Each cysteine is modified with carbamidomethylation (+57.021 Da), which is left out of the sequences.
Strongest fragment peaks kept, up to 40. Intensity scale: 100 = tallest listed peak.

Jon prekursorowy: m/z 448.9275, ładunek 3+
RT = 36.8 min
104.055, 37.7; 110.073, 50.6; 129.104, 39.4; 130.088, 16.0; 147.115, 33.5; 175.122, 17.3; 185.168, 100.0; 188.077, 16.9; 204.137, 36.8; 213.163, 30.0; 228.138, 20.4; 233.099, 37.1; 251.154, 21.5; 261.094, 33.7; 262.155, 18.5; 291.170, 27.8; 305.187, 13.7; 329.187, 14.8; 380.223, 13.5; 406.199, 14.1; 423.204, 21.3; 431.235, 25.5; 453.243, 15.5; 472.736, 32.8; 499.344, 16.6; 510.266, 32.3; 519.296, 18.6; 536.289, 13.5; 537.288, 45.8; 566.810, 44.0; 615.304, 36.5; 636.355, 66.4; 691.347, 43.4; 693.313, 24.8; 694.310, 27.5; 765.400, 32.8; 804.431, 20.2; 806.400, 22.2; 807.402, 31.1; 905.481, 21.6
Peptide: LVINTLGDKESR
Est. probability: 0.99
Formula: C57H101N17O20
Backbone bonds with an ion: 8 of 11
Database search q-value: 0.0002
Protein's organism: Carnobacterium divergens
Stretches of unproven order: L1-V2, G7-D8, K9-E10
Interpreted peaks:
104.055, 37.7 <?>; 110.073, 50.6 <?>; 129.104, 39.4 <?>; 130.088, 16.0 <?>; 147.115, 33.5 <?>; 175.122, 17.3 <y1>; 185.168, 100.0 <a2>; 188.077, 16.9 <?>; 204.137, 36.8 <?>; 213.163, 30.0 <b2>; 228.138, 20.4 <?>; 233.099, 37.1 <?>; 251.154, 21.5 <?>; 261.094, 33.7 <?>; 262.155, 18.5 <y2>; 291.170, 27.8 <?>; 305.187, 13.7 <?>; 329.187, 14.8 <int(INT)>; 380.223, 13.5 <?>; 406.199, 14.1 <?>; 423.204, 21.3 <?>; 431.235, 25.5 <?>; 453.243, 15.5 <y8²⁺>; 472.736, 32.8 <?>; 499.344, 16.6 <?>; 510.266, 32.3 <y9²⁺>; 519.296, 18.6 <y4>; 536.289, 13.5 <?>; 537.288, 45.8 <?>; 566.810, 44.0 <y10²⁺>; 615.304, 36.5 <?>; 636.355, 66.4 <?>; 691.347, 43.4 <y6>; 693.313, 24.8 <?>; 694.310, 27.5 <?>; 765.400, 32.8 <?>; 804.431, 20.2 <y7>; 806.400, 22.2 <?>; 807.402, 31.1 <?>; 905.481, 21.6 <y8>
Probably mixed in: LGDIHLATDDGSK [z=3] - y1 147.115, y3 291.170, y4 406.199, b5 536.289, y7 693.313, y8 806.400

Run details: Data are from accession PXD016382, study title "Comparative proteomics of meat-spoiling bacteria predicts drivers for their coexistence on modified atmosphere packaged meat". Conditions of this sample: material: bacterial cells; medium: meat simulation medium; time: exponential growth phase. Protease: trypsin. Instrument = Q Exactive HF-X; fragmentation = HCD.